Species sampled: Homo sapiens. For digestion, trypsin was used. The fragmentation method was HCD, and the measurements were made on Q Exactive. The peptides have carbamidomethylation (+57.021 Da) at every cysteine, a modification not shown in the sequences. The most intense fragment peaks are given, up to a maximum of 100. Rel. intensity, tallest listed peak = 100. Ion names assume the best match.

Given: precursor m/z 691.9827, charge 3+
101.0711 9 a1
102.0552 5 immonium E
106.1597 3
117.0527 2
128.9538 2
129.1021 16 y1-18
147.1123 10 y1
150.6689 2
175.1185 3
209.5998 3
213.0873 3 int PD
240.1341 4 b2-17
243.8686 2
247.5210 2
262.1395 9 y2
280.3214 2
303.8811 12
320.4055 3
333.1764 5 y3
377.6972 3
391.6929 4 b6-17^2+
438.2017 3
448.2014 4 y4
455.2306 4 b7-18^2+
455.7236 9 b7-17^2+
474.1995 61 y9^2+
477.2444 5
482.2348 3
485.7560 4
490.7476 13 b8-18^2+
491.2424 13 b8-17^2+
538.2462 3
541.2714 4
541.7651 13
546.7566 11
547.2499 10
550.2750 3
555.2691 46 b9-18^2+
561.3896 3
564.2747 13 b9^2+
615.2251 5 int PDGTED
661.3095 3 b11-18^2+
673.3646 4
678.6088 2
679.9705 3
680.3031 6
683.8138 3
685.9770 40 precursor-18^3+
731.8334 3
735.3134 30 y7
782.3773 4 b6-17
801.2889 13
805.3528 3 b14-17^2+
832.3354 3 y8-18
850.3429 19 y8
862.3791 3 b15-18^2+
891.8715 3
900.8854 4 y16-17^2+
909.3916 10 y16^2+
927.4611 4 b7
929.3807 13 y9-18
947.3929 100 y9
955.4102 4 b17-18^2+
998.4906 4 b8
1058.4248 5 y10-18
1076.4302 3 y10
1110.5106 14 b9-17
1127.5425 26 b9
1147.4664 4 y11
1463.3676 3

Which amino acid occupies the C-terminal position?
K = lysine.

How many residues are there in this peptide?
Number of residues: 18.

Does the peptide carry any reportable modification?
Modifications to report: none.

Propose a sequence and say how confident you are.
{"QKQREEQAEPDGTEDADK": "99%"}

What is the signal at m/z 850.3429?
At m/z 850.3429 the ion is y8, which denotes the last 8 residues (DGTEDADK), charge 1+.

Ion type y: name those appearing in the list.
y1, y2, y3, y4, y7, y8, y9, y10, y11 and y16.

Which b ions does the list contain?
b7, b8 and b9.

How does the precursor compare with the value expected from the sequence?
We calculate m/z 691.9822, so the error is +0.8 ppm.